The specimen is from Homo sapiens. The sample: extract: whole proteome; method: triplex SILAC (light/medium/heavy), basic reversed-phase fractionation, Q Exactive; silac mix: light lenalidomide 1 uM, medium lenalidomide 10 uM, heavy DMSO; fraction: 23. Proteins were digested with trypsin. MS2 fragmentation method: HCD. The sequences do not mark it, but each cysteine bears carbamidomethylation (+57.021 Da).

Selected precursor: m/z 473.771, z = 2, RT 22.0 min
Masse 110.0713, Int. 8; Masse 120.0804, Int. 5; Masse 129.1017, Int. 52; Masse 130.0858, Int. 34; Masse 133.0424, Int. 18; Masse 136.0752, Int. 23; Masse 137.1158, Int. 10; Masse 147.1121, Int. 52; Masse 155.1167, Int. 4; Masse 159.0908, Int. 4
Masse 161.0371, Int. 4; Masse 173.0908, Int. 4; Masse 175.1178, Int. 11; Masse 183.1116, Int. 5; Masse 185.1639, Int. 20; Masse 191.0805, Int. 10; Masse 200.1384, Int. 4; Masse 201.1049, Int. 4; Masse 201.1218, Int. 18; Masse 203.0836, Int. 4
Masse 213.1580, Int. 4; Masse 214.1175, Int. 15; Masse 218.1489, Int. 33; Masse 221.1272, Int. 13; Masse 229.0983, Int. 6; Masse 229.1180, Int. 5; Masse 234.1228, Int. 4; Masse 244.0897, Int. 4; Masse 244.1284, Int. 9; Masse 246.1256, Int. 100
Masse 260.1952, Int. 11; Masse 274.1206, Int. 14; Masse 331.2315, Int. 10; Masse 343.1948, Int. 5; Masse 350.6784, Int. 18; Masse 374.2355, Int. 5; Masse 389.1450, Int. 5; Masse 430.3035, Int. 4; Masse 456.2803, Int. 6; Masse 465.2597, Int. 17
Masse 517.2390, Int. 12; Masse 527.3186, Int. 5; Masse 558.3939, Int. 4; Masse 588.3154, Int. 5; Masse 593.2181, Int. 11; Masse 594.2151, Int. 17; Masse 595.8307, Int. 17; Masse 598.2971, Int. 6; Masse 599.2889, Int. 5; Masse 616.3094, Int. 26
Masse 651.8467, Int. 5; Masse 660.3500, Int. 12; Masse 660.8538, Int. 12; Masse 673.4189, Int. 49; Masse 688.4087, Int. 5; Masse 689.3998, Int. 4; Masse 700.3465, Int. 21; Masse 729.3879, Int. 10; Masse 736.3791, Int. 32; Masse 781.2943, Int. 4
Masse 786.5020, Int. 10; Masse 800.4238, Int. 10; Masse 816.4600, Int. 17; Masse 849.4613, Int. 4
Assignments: 147.1121 is y1 | 218.1489 is y2 | 331.2315 is y3 | 430.3035 is y4 | 558.3939 is y5 | 673.4189 is y6 | 786.5020 is y7 | 274.1206 is b2 | 389.1450 is b3 | 517.2390 is b4 | 616.3094 is b5 | 729.3879 is b6 | 800.4238 is b7 | 129.1017 is y1-H2O | 130.0858 is y1-NH3 | 200.1384 is y2-H2O | 201.1218 is y2-NH3 | 598.2971 is b5-H2O | 599.2889 is b5-NH3 | 133.0424 is a1 | 246.1256 is a2 | 588.3154 is a5 | 465.2597 is precursor-NH3++ | 185.1639 is internal VI-CO | 213.1580 is internal VI | 229.1180 is internal ID | 244.1284 is internal DK | 343.1948 is internal DKV | 456.2803 is internal IDKV
Ranked matches:
1) CIDKVIAK, probability 99%
Chemical formula: C41H75N11O12S | Monoisotopic mass: 945.5317 Da | Share of listed intensity explained: 62% | Bond coverage: 7 of 7 | Species: Homo sapiens